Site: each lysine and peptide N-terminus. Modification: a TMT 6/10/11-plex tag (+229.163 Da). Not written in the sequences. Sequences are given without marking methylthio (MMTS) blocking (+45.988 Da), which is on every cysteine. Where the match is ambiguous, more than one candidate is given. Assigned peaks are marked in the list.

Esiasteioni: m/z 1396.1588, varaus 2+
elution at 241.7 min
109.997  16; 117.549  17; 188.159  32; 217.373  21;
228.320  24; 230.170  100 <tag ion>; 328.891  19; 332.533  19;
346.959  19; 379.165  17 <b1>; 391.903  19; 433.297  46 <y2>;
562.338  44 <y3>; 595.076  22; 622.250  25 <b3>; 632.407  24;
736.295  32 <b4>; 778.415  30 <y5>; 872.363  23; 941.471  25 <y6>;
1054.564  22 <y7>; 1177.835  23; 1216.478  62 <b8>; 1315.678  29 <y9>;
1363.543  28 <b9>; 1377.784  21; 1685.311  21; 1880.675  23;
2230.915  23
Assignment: CNENYTTDFIFNLYSEEGK, high, 99%
PTMs: only the fixed ones
Chemical formula: C118[13C]8H185N25[15N]2O40S2
Precursor mass error: +3.9 ppm
Backbone bonds with an ion: 11 of 18
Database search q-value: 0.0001
From protein: ATP-dependent 6-phosphofructokinase, muscle type (PFKM, P00511)
Precursor neutral mass: 2790.303 Da
Residues whose order the peaks leave open: N2-E3, Y5-D8, F11-N12, S15-E16, G18-K19

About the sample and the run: The sample is from Oryctolagus cuniculus. The study tests whether microflow LC-MS/MS can replace nanoflow LC-MS/MS for deep TMT-based proteomics, applied to rabbit left ventricular myocardium from severe daunorubicin-induced cardiomyopathy. Three daunorubicin-treated and three saline control rabbits were TMT-labelled, pooled, and analysed after 1D or 2D (high-pH fractionation) separation. Sample conditions: strain: New Zealand White; material: left ventricular myocardium; tmt channels: daunorubicin-treated and saline control, 3 animals each. Protein cleavage by trypsin. Data were collected with HCD fragmentation on Q Exactive.